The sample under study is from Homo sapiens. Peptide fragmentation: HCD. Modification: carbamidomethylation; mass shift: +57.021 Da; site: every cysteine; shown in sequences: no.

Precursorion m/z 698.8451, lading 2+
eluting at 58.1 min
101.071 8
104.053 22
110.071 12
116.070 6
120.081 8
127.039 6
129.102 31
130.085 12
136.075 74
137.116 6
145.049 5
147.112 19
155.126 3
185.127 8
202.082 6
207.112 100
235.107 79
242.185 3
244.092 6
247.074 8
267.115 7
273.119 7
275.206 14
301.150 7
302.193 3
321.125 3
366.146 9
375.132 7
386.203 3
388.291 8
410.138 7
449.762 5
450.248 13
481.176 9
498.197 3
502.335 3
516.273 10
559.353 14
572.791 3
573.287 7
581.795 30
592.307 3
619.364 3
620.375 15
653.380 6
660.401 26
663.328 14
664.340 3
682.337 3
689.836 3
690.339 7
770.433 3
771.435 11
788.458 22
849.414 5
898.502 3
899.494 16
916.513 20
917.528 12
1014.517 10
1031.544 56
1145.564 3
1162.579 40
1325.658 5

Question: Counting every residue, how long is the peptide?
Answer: Residues: 12.

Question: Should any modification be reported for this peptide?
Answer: No modifications to list.

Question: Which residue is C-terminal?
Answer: Lysine, i.e. K.

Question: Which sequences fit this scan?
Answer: AYMDQQTGNLKK, probability 99%

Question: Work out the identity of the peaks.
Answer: 207.112 a2, 235.107 b2, 136.075 Y immonium, 1031.544 y9, 1162.579 y10, 129.102 y1-H2O, 581.795 y10²⁺, 660.401 y6, 104.053 M immonium, 788.458 y7, 916.513 y8, 147.112 y1, 899.494 y8-NH3, 559.353 y5, 275.206 y2, 663.328 y11²⁺, 450.248 y8-NH3²⁺, 130.085 y1-NH3, 771.435 y7-NH3, 516.273 y9²⁺, 1014.517 y9-NH3, 481.176 b4, 366.146 b3, 388.291 y3, 101.071 Q immonium, 247.074 int. MD, 690.339 precursor-NH3²⁺, 410.138 int. YMD, 573.287 y10-NH3²⁺, 273.119 int. TGN, 375.132 int. MDQ, 244.092 int. DQ, 1325.658 y11, 1145.564 y10-NH3, 502.335 y4, 572.791 y10-H2O²⁺, 898.502 y8-H2O, 386.203 int. TGNL, 242.185 int. LK, 689.836 precursor-H2O²⁺

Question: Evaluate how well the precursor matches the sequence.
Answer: Calc. m/z 698.8481, error -4.3 ppm.